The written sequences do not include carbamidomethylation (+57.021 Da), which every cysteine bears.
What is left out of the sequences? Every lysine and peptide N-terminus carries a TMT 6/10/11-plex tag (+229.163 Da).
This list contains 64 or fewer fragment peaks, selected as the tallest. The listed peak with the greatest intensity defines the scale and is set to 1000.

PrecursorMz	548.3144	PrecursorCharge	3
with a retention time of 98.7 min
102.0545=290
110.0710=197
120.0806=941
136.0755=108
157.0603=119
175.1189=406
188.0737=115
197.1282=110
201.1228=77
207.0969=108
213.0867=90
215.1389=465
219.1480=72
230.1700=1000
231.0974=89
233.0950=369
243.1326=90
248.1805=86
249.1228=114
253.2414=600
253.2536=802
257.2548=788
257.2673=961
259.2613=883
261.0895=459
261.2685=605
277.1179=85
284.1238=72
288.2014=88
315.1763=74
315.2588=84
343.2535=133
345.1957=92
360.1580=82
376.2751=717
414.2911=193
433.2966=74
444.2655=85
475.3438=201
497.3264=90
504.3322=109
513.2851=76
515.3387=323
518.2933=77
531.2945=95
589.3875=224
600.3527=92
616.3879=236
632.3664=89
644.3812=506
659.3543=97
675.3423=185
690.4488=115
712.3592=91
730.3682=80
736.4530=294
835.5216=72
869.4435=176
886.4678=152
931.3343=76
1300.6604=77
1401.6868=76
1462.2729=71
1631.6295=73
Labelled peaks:
175.12 y1 +R
886.47 y7
343.25 b1 +L
414.29 b2 +A
515.34 b3 +T
644.38 b4 +E
869.44 y7-17
497.33 b3-18
315.26 a1
616.39 a4
102.05 immonium E
230.17 whole tag
Peptide call: LATELPDTELRR
Probability: 0.90
Mods: only the fixed ones
Calculated monoisotopic mass: 1641.9253 Da
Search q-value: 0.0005
Protein's organism: Mytilus galloprovincialis
Precursor neutral mass: 1641.921 Da
Residues the ladder does not order: P6-R11

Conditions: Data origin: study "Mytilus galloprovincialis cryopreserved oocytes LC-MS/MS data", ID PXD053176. The specimen is from Mytilus galloprovincialis. Experimental condition: material: oocytes; multiplexed conditions: seawater control, DMSO 1.5 M, ethylene glycol 1.5 M, each cryoprotectant with flash freezing or monitored slow freezing; fraction: 3. Proteins were subjected to digestion with trypsin. The instrument used was LTQ Orbitrap Elite.